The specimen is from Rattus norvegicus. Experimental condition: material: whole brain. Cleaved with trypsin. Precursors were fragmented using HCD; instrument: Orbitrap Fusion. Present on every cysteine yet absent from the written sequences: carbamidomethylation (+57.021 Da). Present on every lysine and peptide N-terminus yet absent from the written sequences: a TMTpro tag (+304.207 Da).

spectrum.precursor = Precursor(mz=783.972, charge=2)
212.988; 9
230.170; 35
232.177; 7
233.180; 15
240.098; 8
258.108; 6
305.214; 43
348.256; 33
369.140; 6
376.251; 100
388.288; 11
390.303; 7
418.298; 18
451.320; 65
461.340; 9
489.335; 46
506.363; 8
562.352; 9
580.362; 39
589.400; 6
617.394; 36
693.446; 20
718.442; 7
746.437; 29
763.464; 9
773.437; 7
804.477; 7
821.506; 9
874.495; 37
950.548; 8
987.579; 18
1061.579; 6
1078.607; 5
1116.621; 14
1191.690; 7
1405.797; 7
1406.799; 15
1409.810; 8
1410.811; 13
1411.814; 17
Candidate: ALQEQLEK 0.99
Matched intensity: 75%
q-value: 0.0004
Taxon: Rattus norvegicus
Observed mass: 1565.929 Da
Fragment annotation: 240.098 internal-QE-H2O, 258.108 internal-QE, 305.214 intact tag, 348.256 a(1), 376.251 b(1), 451.320 y(1), 461.340 a(2), 489.335 b(2), 562.352 y(2)-H2O, 580.362 y(2), 589.400 a(3), 617.394 b(3), 693.446 y(3), 718.442 a(4), 746.437 b(4), 804.477 y(4)-NH3, 821.506 y(4), 874.495 b(5), 950.548 y(5), 987.579 b(6), 1061.579 y(6)-NH3, 1078.607 y(6), 1116.621 b(7), 1191.690 y(7)